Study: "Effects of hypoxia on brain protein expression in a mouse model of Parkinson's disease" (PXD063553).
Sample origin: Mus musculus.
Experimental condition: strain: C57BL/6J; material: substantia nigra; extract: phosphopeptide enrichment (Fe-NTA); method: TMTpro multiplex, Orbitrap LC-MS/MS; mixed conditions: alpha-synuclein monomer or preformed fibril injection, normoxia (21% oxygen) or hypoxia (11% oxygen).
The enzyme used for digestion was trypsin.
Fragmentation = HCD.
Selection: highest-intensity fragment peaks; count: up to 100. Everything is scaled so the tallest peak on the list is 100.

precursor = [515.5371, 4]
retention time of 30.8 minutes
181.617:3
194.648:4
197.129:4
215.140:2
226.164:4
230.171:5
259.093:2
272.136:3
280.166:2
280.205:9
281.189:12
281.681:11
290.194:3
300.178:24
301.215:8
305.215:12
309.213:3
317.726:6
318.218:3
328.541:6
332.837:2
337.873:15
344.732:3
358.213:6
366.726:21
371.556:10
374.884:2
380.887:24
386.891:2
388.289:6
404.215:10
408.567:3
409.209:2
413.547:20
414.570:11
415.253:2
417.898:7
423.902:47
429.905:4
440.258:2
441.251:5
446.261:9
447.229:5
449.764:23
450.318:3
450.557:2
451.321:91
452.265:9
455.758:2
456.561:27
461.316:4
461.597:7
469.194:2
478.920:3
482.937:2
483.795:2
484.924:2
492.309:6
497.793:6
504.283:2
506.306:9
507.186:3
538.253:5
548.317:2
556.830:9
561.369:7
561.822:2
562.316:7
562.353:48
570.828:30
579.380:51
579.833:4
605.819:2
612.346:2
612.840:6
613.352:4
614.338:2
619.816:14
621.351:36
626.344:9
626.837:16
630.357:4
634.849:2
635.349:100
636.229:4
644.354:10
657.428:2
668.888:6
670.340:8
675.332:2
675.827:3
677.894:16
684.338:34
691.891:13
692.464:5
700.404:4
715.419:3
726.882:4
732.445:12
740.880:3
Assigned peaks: 451.321: y1; 226.164: y1(2+); 579.380: y2; 290.194: y2(2+); 692.464: y3; 461.316: b1; 309.213: b2(2+); 732.445: b3; 366.726: b3(2+); 415.253: b4(2+); 332.837: b5(3+); 619.816: b7(2+); 413.547: b7(3+); 684.338: b8(2+); 456.561: b8(3+); 740.880: b9(2+); 561.369: y2-18; 562.353: y2-17; 281.681: y2-17(2+); 715.419: b3-17; 358.213: b3-17(2+); 449.764: b5-98(2+); 506.306: b6-98(2+); 570.828: b7-98(2+); 635.349: b8-98(2+); 675.332: b8-18(2+); 675.827: b8-17(2+); 691.891: b9-98(2+); 259.093: internal-EE; 272.136: internal-RD; 507.186: internal-PS(ph)LE; 636.229: internal-PS(ph)LEE; 305.215: intact tag
Possible sequences:
* (tmtpro)-RRDPS(ph)LEEIQK(tmtpro) (0.99)
Formula: C73[13C]14H150N21[15N]4O29P | Theoretical neutral mass: 2058.1120 Da | Mass error: +3.5 ppm | Intensity explained: 55% | Bond coverage: 9 of 10 | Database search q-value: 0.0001 | Protein match: Stathmin-4 (Stmn4, P63042) | Protein positions: 86-96 | Residues whose order the peaks leave open: L6-E7